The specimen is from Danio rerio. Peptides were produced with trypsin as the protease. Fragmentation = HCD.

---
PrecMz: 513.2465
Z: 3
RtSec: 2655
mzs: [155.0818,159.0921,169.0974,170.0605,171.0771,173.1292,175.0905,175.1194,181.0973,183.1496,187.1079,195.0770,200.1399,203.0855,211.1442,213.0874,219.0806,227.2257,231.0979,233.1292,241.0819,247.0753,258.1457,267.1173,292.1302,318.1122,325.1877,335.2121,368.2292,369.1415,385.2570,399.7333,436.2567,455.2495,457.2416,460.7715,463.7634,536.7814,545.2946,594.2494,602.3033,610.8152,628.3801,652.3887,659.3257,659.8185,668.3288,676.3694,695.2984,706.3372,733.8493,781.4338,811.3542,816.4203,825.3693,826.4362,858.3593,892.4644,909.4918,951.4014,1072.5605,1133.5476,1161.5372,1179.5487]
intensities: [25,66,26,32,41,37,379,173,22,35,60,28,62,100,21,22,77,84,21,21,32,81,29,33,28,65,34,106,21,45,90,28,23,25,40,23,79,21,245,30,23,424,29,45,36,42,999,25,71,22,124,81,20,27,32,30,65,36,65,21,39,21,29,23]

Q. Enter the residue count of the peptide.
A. Its length is 12 residues.

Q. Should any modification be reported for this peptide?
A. None to report.

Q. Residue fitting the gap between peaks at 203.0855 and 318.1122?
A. A difference of 115.0267 is observed; it matches aspartate (D), residue mass 115.0269.

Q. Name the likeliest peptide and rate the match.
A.
1. AMDMYQEQRPLR, probability 99%

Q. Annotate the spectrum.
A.
| m/z | ion |
|---|---|
| 668.3288 | y10(2+) |
| 610.8152 | y9(2+) |
| 175.0905 | a2 |
| 545.2946 | y8(2+) |
| 175.1194 | y1 |
| 733.8493 | y11(2+) |
| 335.2121 | y5(2+) |
| 203.0855 | b2 |
| 385.2570 | y3 |
| 781.4338 | y6-NH3 |
| 247.0753 | int(MD) |
| 463.7634 | y7(2+) |
| 219.0806 | int(MD-CO) |
| 318.1122 | b3 |
| 909.4918 | y7-NH3 |
| 652.3887 | y5-NH3 |
| 659.8185 | y10-NH3(2+) |
| 1072.5605 | y8-NH3 |
| 659.3257 | y10-H2O(2+) |
| 183.1496 | int(PL-CO) |
| 399.7333 | y6(2+) |
| 292.1302 | int(YQ) |
| 455.2495 | y7-NH3(2+) |
| 602.3033 | y9-NH3(2+) |
| 368.2292 | y3-NH3 |
| 536.7814 | y8-NH3(2+) |
| 211.1442 | int(PL) |

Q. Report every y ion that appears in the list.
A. y1, y3, y5, y6, y7, y8, y9, y10 and y11.

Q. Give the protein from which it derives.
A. Eukaryotic translation initiation factor 3 subunit B (eif3ba, X1WET9), residues 632 to 643.

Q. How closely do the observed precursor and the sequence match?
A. We calculate m/z 513.2465, so the error is 0.0 ppm.

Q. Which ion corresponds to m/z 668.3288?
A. You are looking at y10(2+) at m/z 668.3288, which corresponds to the last 10 residues (DMYQEQRPLR), charge 2+.